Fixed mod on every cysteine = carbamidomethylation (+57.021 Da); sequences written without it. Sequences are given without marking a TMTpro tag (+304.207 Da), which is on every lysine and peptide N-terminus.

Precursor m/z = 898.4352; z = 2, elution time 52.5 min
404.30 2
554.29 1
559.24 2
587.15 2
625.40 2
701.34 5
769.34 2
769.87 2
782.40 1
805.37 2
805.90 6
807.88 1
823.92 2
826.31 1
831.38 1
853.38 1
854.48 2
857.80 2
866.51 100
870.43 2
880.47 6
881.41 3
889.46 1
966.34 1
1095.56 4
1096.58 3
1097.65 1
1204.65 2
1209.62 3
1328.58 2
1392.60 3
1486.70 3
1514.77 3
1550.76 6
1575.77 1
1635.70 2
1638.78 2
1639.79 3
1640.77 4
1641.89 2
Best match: VCM(+15.99)AIAENPEDAR
Probability: 0.90
Lower-ranked matches: -
Modified residues: oxidation on M3
Chemical formula: C67[13C]7H123N19[15N]2O26S2
Calculated mass: 1794.8565 Da
Error: -0.4 ppm
Matched intensity: 15%
Bond coverage: 5 of 12
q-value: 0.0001
Peak assignments:
404.30 2 b(1)
554.29 1 none
559.24 2 none
587.15 2 y(5)
625.40 2 none
701.34 5 y(6)
769.34 2 none
769.87 2 none
782.40 1 b(4)
805.37 2 none
805.90 6 none
807.88 1 none
823.92 2 none
826.31 1 none
831.38 1 none
853.38 1 none
854.48 2 none
857.80 2 none
866.51 100 none
870.43 2 none
880.47 6 none
881.41 3 none
889.46 1 none
966.34 1 none
1095.56 4 b(7)
1096.58 3 b(7) iso1
1097.65 1 none
1204.65 2 none
1209.62 3 b(8)
1328.58 2 none
1392.60 3 y(12)
1486.70 3 none
1514.77 3 none
1550.76 6 b(11)
1575.77 1 none
1635.70 2 none
1638.78 2 none
1639.79 3 none
1640.77 4 none
1641.89 2 none

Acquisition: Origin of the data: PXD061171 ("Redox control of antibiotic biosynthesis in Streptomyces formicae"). Organism of origin: Streptomyces formicae. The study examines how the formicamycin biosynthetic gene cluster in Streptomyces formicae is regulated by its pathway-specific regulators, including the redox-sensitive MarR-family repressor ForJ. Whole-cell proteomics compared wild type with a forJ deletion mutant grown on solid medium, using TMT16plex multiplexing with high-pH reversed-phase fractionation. Conditions of this sample: material: whole-cell biomass; medium: SFM agar; time: 5 days growth. The proteins had been digested by trypsin. Fragmentation was carried out by CID, with Orbitrap Eclipse as the instrument. Low-resolution MS/MS; allow 0.5 m/z on fragment masses.